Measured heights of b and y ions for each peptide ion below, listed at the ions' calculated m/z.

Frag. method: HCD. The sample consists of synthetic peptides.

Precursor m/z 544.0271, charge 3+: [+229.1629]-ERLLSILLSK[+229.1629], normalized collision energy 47
'258.161' '35' "b2(2+)"; '314.703' '4' "b3(2+)"; '359.213' '8' "b1"; '371.245' '8' "b4(2+)"; '376.276' '35' "y1"; '414.761' '46' "b5(2+)"
'445.300' '3' "y6(2+)"; '463.308' '100' "y2"; '471.303' '23' "b6(2+)"; '515.314' '7' "b2"; '527.845' '17' "b7(2+)"; '558.384' '3' "y8(2+)"
'576.392' '53' "y3"; '584.387' '6' "b8(2+)"; '628.398' '4' "b3"; '636.434' '1' "y9(2+)"; '689.476' '25' "y4"; '741.482' '4' "b4"
'802.560' '3' "y5"; '828.514' '16' "b5"; '889.592' '3' "y6"; '941.598' '10' "b6"; '1002.676' '1' "y7"; '1054.682' '6' "b7"
'1167.766' '1' "b8"

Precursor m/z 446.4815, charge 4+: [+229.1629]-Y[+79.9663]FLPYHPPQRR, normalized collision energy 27
'175.119' '3' "y1"; '264.153' '3' "y6(3+)"; '278.669' '2' "y4(2+)"; '327.196' '19' "y5(2+)"; '350.858' '45' "y8(3+)"; '395.725' '19' "y6(2+)"
'473.200' '11' "b1"; '477.257' '16' "y7(2+)"; '525.783' '100' "y8(2+)"; '556.331' '1' "y4"; '620.268' '44' "b2"; '653.384' '4' "y5"
'733.352' '21' "b3"; '993.468' '2' "b5"

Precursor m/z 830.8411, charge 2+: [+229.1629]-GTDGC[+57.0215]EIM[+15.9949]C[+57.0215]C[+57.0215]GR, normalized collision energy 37
'175.119' '15' "y1"; '232.140' '6' "y2"; '287.192' '11' "b1"; '388.239' '8' "b2"; '392.171' '10' "y3"; '503.266' '100' "b3"
'552.202' '15' "y4"; '560.288' '7' "b4"; '699.237' '2' "y5"; '720.318' '14' "b5"; '849.361' '60' "b6"; '962.445' '34' "b7"
'1109.480' '4' "b8"; '1158.416' '9' "y9"

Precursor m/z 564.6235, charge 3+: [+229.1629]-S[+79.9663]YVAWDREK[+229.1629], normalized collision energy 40
'331.213' '100' "y3(2+)"; '376.276' '64' "y1"; '388.727' '9' "y4(2+)"; '397.169' '15' "b1"; '481.766' '9' "y5(2+)"; '505.318' '44' "y2"
'517.285' '27' "y6(2+)"; '560.232' '2' "b2"; '566.819' '15' "y7(2+)"; '648.351' '17' "y8(2+)"; '659.300' '15' "b3"; '661.419' '4' "y3"
'730.337' '12' "b4"; '776.446' '3' "y4"; '962.526' '2' "y5"; '1033.563' '3' "y6"

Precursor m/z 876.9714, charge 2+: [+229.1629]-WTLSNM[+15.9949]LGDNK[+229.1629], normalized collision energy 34
'376.276' '22' "y1"; '416.250' '45' "b1"; '490.319' '100' "y2"; '517.297' '35' "b2"; '605.346' '10' "y3"; '630.381' '25' "b3"
'662.367' '29' "y4"; '717.413' '19' "b4"; '775.451' '17' "y5"; '831.456' '20' "b5"; '922.487' '3' "y6"; '978.492' '6' "b6"
'1036.529' '3' "y7"; '1091.576' '4' "b7"; '1123.562' '4' "y8"; '1236.646' '1' "y9"; '1263.624' '6' "b9"; '1337.693' '3' "y10"

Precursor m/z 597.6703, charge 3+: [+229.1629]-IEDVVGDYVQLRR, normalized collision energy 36
'175.119' '46' "y1"; '222.656' '2' "y3(2+)"; '286.685' '3' "y4(2+)"; '331.220' '2' "y2"; '336.219' '4' "y5(2+)"; '343.254' '10' "b1"
'417.751' '100' "y6(2+)"; '444.304' '5' "y3"; '472.297' '9' "b2"; '475.264' '2' "y7(2+)"; '503.775' '4' "y8(2+)"; '553.309' '5' "y9(2+)"
'572.363' '8' "y4"; '587.324' '75' "b3"; '602.844' '37' "y10(2+)"; '660.357' '11' "y11(2+)"; '671.431' '3' "y5"; '686.392' '48' "b4"
'724.878' '8' "y12(2+)"; '785.461' '11' "b5"; '808.946' '14' "b12(2+)"; '834.494' '5' "y6"; '842.482' '5' "b6"; '957.509' '39' "b7"
'1006.543' '5' "y8"; '1120.572' '4' "b8"

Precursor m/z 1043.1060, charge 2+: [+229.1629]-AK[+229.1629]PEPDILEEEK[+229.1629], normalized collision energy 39
'301.207' '26' "b1"; '376.276' '53' "y1"; '505.318' '29' "y2"; '548.824' '29' "b6(2+)"; '634.361' '24' "y3"; '658.465' '100' "b2"
'763.404' '17' "y4"; '876.488' '15' "y5"; '884.561' '37' "b4"; '893.006' '17' "y11(2+)"; '989.572' '33' "y6"; '1096.640' '37' "b6"
'1201.651' '33' "y8"; '1427.747' '36' "y10"

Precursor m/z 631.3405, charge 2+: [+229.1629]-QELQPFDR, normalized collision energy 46
'175.119' '100' "y1"; '290.146' '8' "y2"; '358.229' '38' "b1"; '487.271' '100' "b2"; '534.267' '25' "y4"; '600.355' '40' "b3"
'662.326' '3' "y5"; '728.414' '29' "b4"; '775.410' '12' "y6"; '904.452' '4' "y7"

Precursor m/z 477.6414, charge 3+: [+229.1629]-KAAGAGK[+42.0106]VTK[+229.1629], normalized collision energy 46
'376.276' '25' "y1"; '429.302' '11' "b2"; '477.323' '100' "y2"; '500.339' '6' "b3"; '557.361' '8' "b4"; '576.392' '15' "y3"
'628.398' '3' "b5"; '685.419' '4' "b6"; '803.519' '1' "y5"; '855.525' '1' "b7"

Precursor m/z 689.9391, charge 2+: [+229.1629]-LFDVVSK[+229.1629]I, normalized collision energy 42
'343.254' '48' "b1"; '489.360' '15' "y2"; '490.323' '13' "b2"; '576.392' '36' "y3"; '605.350' '100' "b3"; '624.392' '4' "b7(2+)"
'675.460' '20' "y4"; '704.418' '36' "b4"; '774.529' '21' "y5"; '803.486' '19' "b5"; '889.556' '11' "y6"; '890.518' '8' "b6"
'1036.624' '14' "y7"

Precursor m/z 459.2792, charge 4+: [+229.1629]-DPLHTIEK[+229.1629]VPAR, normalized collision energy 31
'175.119' '14' "y1"; '343.209' '5' "y3"; '345.197' '59' "b1"; '346.700' '15' "b4(2+)"; '397.224' '11' "b5(2+)"; '400.271' '7' "y5(2+)"
'427.261' '20' "y9(3+)"; '442.250' '17' "b2"; '453.766' '1' "b6(2+)"; '464.793' '21' "y6(2+)"; '464.956' '5' "y10(3+)"; '497.307' '13' "y11(3+)"
'497.969' '9' "b9(3+)"; '521.335' '42' "y7(2+)"; '530.320' '3' "b10(3+)"; '553.999' '6' "b11(3+)"; '555.334' '67' "b3"; '571.858' '100' "y8(2+)"
'640.388' '22' "y9(2+)"; '692.393' '2' "b4"; '696.930' '2' "y10(2+)"; '928.578' '1' "y6"